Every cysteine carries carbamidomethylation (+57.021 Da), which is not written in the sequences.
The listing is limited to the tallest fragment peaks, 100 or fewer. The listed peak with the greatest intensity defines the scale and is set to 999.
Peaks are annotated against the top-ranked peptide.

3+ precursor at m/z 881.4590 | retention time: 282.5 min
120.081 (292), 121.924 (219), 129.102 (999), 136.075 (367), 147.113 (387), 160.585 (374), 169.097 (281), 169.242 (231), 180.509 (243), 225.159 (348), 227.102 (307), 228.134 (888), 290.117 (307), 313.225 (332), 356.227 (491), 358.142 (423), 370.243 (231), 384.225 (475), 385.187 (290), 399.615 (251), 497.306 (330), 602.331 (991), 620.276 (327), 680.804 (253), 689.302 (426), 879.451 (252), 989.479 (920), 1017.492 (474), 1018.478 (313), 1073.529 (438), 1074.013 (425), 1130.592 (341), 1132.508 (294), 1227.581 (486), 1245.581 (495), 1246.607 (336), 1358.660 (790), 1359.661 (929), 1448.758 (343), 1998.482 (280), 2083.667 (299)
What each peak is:
m/z 147.113: y1
m/z 602.331: y6
m/z 1017.492: y9
m/z 1130.592: y10
m/z 989.479: y17++
m/z 1073.529: y19++
m/z 384.225: b5
m/z 497.306: b6
m/z 1227.581: y11-H2O
m/z 129.102: a2
m/z 356.227: a5
m/z 228.134: internal-IGG
m/z 358.142: internal-PEM
m/z 620.276: internal-PEMYV
m/z 120.081: immonium F
m/z 136.075: immonium Y
Putative peptide: GVIGGLPAPEMYVIDLMFHPGGLMK (high, 90%)
Mods: none
Formula: C122H192N28O31S3
Precursor mass error: +3.1 ppm
Intensity explained: 49%
Cleavages seen: 7 of 24
Source protein: Armadillo repeat-containing protein 3 (ARMC3, Q5W041)
Taxon: Homo sapiens

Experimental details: Sample organism: Homo sapiens. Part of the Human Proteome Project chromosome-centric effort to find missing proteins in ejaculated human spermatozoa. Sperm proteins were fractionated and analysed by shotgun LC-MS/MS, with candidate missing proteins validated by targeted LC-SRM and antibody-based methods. The digest was prepared with trypsin. Fragmented using HCD.